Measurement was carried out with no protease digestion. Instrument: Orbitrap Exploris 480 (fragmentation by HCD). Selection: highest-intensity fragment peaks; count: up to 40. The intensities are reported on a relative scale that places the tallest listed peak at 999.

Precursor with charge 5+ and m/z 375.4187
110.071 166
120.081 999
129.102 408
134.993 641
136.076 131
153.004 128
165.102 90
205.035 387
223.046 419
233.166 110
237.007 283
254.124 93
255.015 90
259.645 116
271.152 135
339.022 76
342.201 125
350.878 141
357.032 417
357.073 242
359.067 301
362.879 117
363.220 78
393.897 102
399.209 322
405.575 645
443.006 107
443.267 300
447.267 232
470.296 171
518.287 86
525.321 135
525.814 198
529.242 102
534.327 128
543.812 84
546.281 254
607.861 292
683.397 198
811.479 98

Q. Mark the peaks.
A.
110.071 imm(H)
120.081 imm(F)
129.102 y_1-H2O
254.124 b_2-NH3
271.152 b_2
342.201 y_6^2
399.209 b_3
405.575 y_10^3
443.267 y_11^3
447.267 y_4
470.296 y_8^2
518.287 a_4
525.321 y_9-H2O^2
525.814 y_9-NH3^2
534.327 y_9^2
546.281 b_4
607.861 y_10^2
683.397 y_6
811.479 y_7

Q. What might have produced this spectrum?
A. NRQFLFQKKHVGRSK, 0.99

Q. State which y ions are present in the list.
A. y4, y6, y7, y8, y9, y10 and y11.

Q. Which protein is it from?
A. SUMO-activating enzyme subunit 2 (UBA2, Q9UBT2, Homo sapiens), residues 58 to 72.